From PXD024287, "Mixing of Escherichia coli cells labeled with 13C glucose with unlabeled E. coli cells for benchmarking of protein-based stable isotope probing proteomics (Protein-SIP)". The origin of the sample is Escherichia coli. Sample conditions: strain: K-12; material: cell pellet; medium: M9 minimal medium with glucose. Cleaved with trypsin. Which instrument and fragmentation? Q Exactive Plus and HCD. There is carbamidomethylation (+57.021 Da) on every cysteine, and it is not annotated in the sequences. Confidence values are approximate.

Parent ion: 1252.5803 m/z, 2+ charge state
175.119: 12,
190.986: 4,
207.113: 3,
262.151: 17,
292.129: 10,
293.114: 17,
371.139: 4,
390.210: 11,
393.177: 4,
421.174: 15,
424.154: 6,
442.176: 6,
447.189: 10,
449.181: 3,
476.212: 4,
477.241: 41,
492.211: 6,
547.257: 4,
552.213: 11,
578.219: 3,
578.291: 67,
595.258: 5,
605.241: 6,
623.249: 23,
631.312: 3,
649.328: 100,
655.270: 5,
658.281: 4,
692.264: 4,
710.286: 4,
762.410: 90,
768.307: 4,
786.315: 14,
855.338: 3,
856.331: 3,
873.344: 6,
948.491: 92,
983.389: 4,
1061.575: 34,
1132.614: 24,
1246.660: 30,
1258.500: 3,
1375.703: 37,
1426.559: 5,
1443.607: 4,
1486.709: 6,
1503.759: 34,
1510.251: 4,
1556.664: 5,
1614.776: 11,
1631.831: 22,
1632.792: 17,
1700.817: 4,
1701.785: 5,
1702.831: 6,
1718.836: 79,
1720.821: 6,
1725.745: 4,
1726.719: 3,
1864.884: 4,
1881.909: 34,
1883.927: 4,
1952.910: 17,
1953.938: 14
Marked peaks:
* 175.12 = y1
* 262.15 = y2
* 390.21 = y3
* 477.24 = y4
* 578.29 = y5
* 649.33 = y6
* 762.41 = y7
* 948.49 = y8
* 1061.58 = y9
* 1132.61 = y10
* 1246.66 = y11
* 1375.70 = y12
* 1503.76 = y13
* 1631.83 = y14
* 1718.84 = y15
* 1881.91 = y16
* 292.13 = b3
* 421.17 = b4
* 552.21 = b5
* 623.25 = b6
* 786.32 = b7
* 873.34 = b8
* 1258.50 = b11
* 1556.66 = b14
* 631.31 = y6-H2O
* 1614.78 = y14-NH3
* 1864.88 = y16-NH3
* 605.24 = b6-H2O
* 768.31 = b7-H2O
* 855.34 = b8-H2O
* 983.39 = b9-H2O
* 1426.56 = b13-NH3
* 393.18 = a4
* 595.26 = a6
* 293.11 = int YE
* 424.15 = int YEM
Candidate: GAYEMAYSQQENALWLATSQSR
Estimated confidence: 99%
Mods: none; Calculated mass: 2503.1438 Da; Bonds covered: 19 of 21; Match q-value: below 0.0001; Protein match: Uncharacterized protein YncE (yncE, Q8X9X2); Location: 42-63; Taxon: Escherichia coli; Measured neutral mass: 2503.146 Da